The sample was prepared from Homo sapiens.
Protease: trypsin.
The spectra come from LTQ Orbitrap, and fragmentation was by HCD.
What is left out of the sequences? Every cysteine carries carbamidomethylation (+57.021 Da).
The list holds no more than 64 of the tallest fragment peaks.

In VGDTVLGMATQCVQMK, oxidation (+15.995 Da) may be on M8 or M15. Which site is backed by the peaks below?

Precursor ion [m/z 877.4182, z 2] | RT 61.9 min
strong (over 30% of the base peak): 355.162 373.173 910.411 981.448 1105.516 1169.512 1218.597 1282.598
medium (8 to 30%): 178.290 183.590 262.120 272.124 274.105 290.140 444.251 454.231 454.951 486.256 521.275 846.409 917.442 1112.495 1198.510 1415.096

It is M15, and not M8, that fits y4 at 521.275, y7 at 910.411 and y8 at 981.448. M15 is the modified position, so the peptide reads VGDTVLGMATQCVQM[+15.9949]K.

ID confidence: 99%
Fragment assignments: 521.275 is y4, 910.411 is y7, 981.448 is y8, 1112.495 is y9, 1169.512 is y10, 1282.598 is y11, 272.124 is b3, 373.173 is b4, 846.409 is y7-CH4SO, 1105.516 is y10-CH4SO, 1218.597 is y11-CH4SO, 355.162 is b4-H2O, 454.231 is b5-H2O, 274.105 is internal-GDT